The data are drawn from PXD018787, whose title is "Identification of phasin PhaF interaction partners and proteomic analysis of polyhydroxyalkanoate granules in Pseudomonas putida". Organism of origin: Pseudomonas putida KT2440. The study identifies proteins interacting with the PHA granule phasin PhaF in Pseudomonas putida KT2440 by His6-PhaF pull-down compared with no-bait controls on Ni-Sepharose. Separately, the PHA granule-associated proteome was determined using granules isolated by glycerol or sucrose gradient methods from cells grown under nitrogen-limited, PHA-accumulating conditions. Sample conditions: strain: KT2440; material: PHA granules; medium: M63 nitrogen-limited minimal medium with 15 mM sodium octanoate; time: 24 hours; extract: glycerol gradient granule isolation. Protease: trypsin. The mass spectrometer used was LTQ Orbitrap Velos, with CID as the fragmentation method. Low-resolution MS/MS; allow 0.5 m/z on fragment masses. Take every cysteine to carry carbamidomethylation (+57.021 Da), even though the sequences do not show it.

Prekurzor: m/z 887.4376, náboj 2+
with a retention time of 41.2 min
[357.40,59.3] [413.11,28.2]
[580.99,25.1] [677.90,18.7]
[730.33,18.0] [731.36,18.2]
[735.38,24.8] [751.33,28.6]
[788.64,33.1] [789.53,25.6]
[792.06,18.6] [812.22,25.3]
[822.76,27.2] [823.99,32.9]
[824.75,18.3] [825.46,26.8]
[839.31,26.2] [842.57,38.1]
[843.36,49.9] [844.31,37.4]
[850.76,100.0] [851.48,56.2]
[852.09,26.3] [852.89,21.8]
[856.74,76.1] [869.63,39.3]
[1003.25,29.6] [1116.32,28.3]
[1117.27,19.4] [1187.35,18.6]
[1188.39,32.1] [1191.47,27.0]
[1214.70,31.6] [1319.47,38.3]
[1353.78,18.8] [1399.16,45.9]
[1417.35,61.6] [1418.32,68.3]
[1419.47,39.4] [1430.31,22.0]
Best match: GGAASGGEALNTGM[Oxidation]GAVPLK
Confidence: fairly confident, 90%
Could also be: none
PTMs: oxidation on M14
Monoisotopic mass: 1772.8727 Da
Precursor error: -6.8 ppm
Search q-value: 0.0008
Protein match: Quinate dehydrogenase (Quinone) (quiA, Q88GZ6)
Taxon: Pseudomonas putida
Order not fixed by the main ion series: G1-S5, G6-E8, N11-G13, M14-V17, P18-K20
Peak identities: {"y7": 731.36, "y10": 1003.25, "y11": 1116.32, "y11 iso1": 1117.27, "y12": 1187.35, "b17": 1417.35, "b17 iso1": 1418.32, "y15": 1430.31}